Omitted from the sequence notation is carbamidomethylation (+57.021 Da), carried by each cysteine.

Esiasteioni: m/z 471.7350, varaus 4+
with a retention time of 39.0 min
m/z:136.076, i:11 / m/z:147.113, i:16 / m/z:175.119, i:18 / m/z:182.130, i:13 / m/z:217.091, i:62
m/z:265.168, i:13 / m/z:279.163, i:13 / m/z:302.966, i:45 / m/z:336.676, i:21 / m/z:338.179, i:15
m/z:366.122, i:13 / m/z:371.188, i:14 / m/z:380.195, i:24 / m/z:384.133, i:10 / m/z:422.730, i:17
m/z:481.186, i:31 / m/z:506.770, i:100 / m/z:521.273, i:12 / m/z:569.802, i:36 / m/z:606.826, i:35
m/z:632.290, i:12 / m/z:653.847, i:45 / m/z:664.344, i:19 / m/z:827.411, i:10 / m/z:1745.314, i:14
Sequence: HMDPPPAPVQDRSPSPR
Match confidence: 0.90
Other possibilities: none
Modified residues: none | Molecular formula: C80H126N26O25S | Theoretical neutral mass: 1882.9108 Da | Precursor mass error: +0.0 ppm | Matched intensity: 27% | Bond coverage: 6 of 16 | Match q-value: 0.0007 | Protein match: Microtubule-associated protein 1B (MAP1B, P46821) | Protein's organism: Homo sapiens | Precursor neutral mass: 1882.911 Da | Order not fixed by the main ion series: H1-D3, P6-A7, V9-P16
Fragment matches:
y12 2+ 653.847
y10 2+ 569.802
b4 481.186
y1 175.119
b3-H2O 366.122
y9 2+ 521.273
b3 384.133

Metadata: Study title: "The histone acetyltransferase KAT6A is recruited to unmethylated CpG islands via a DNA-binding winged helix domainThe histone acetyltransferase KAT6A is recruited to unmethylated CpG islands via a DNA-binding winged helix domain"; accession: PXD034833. Organism of origin: Homo sapiens. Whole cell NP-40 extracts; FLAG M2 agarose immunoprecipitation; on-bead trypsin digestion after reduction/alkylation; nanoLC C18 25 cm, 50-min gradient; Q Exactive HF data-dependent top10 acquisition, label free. Recorded for this sample: strain: HEK293; material: cells; extract: FLAG immunoprecipitation. The proteins had been digested by trypsin. Instrument = Q Exactive HF; fragmentation = HCD.